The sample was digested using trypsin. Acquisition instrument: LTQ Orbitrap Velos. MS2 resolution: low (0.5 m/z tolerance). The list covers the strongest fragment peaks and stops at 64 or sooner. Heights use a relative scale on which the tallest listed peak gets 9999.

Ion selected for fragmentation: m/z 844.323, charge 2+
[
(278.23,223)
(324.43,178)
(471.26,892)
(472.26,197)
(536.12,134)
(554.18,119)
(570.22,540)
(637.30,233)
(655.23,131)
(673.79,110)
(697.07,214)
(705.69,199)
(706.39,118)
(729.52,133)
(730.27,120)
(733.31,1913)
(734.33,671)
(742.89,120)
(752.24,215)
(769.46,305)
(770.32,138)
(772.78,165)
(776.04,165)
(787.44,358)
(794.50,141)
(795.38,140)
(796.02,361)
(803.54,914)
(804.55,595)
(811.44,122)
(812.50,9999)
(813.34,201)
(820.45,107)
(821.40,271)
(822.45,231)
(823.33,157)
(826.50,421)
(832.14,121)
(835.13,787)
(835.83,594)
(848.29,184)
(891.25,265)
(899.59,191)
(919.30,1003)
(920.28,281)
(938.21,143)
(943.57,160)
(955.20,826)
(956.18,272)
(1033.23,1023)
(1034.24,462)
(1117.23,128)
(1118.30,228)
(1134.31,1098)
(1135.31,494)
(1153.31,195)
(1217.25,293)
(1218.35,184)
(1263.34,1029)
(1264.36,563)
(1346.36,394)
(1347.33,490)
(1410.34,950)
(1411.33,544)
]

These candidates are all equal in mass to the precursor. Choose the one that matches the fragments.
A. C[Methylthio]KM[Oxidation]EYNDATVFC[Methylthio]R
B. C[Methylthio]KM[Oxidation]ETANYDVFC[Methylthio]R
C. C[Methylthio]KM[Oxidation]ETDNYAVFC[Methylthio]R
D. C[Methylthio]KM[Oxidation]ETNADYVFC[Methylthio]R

D, peptide C[Methylthio]KM[Oxidation]ETNADYVFC[Methylthio]R. b and y ions matched in the spectrum: 12 for A, 15 for B, 16 for C and 18 for D.

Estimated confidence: confident, 99%
Peak labels: b(2) at 278.23, y(3) at 471.26, y(3) M+1 at 472.26, y(4) at 570.22, b(5)-H2O at 637.30, y(5) at 733.31, y(5) M+1 at 734.33, b(6)-NH3 at 752.24, p-H2O²⁺ at 835.13, y(7) at 919.30, y(7) M+1 at 920.28, b(8) at 955.20, b(8) M+1 at 956.18, y(8) at 1033.23, y(8) M+1 at 1034.24, b(9) at 1118.30, y(9) at 1134.31, y(9) M+1 at 1135.31, b(10) at 1217.25, b(10) M+1 at 1218.35, y(10) at 1263.34, y(10) M+1 at 1264.36, b(11)-H2O at 1346.36, b(11)-NH3 at 1347.33, y(11) at 1410.34, y(11) M+1 at 1411.33